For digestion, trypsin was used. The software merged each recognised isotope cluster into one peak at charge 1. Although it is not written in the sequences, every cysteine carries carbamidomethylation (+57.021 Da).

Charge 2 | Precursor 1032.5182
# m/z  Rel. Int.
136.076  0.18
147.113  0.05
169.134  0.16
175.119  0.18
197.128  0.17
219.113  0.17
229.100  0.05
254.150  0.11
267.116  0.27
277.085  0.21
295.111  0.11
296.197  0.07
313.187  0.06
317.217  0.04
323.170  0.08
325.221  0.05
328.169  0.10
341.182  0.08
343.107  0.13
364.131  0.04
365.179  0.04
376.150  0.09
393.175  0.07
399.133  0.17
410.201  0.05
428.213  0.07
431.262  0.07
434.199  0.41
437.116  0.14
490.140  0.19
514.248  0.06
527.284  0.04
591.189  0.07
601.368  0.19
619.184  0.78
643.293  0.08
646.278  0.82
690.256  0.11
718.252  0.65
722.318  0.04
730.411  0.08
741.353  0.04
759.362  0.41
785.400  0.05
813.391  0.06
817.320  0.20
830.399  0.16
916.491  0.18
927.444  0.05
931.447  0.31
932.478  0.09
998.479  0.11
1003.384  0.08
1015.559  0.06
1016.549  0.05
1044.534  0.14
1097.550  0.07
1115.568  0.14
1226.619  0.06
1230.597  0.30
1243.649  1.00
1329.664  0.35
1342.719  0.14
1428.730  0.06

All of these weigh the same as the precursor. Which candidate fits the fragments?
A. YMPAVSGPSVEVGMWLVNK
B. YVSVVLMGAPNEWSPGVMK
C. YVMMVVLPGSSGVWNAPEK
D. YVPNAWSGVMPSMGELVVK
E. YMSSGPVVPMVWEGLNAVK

Answer: E
b and y ion matches: 2 for A, 1 for B, 1 for C, 1 for D and 11 for E.

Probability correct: 0.99
Matched peaks: 136.076 imm(Y), 147.113 y1, 254.150 int(GPV), 267.116 a2, 295.111 b2, 296.197 int(PVV), 317.217 y3, 328.169 int(VPM), 341.182 int(SGPV), 364.131 b3-18, 431.262 y4, 514.248 int(PMVW), 601.368 y6, 643.293 int(PMVWE), 722.318 b7, 730.411 y7, 916.491 y8, 1015.559 y9, 1226.619 y11-17, 1243.649 y11, 1342.719 y12